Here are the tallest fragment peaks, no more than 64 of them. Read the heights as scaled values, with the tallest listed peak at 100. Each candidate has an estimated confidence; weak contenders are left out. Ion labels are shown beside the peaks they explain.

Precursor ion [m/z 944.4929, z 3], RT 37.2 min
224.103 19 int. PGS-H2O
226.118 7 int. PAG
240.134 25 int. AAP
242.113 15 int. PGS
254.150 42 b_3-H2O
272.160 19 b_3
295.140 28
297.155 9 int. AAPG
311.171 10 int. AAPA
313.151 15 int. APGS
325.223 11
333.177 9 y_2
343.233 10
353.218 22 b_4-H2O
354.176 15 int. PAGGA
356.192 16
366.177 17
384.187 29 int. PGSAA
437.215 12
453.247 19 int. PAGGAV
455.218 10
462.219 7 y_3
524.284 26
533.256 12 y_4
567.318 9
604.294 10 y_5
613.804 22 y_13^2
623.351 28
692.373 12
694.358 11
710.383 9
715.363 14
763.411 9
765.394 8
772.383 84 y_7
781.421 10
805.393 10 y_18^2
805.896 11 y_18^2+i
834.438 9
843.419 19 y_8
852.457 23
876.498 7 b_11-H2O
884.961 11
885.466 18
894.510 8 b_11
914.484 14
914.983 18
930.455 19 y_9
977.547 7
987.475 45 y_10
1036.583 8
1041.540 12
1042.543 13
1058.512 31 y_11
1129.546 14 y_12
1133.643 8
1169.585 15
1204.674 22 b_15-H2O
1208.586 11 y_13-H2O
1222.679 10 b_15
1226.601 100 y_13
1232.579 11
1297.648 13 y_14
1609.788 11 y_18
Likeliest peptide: LASVPAGGAVAVSAAPGSAAPAAGSAPAAAEE(cam)K (confidence 35%) / LASVPAGGAVAVSAAPGSAAPAAGSAPAAAEEK(cam) (confidence 5%)
Observed mass: 2830.457 Da

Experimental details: Sample from Homo sapiens. Experimental condition: strain: HEK293T; material: cells; treatment: paclitaxel (mitotic arrest); time: mitosis; medium: DMEM with 10% fetal bovine serum; extract: anti-FLAG immunoprecipitation, in-gel digest. Proteolysis: trypsin. Run on Q Exactive HF, fragmented with HCD.